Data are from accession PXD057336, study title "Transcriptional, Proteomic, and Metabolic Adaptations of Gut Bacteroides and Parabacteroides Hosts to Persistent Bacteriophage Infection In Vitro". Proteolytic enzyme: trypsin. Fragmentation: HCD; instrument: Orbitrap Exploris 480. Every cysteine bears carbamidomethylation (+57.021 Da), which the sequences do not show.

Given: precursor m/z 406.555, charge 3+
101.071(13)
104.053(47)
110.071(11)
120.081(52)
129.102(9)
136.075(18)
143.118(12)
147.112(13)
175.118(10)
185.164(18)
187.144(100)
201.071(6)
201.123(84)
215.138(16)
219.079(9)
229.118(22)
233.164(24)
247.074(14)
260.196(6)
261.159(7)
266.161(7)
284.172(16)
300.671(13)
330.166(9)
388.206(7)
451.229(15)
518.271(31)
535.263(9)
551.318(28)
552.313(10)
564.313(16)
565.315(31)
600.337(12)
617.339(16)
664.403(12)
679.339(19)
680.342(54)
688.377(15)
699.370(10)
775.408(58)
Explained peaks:
187.144 → a2
775.408 → y7
120.081 → F immonium
518.271 → y4
617.339 → y5
284.172 → y2
215.138 → b2
688.377 → y6
147.112 → y1
110.071 → H immonium
330.166 → b3
129.102 → y1-H2O
388.206 → y7 2+
266.161 → y2-H2O
Sequences that fit:
1. TLDISAVSFHK (prob. 99%)
Modified residues: none
Formula: C55H88N14O17
Monoisotopic mass: 1216.6452 Da
Intensity explained: 41%
Backbone bonds with an ion: 8 of 10
Order not fixed by the main ion series: T1-L2, S8-F9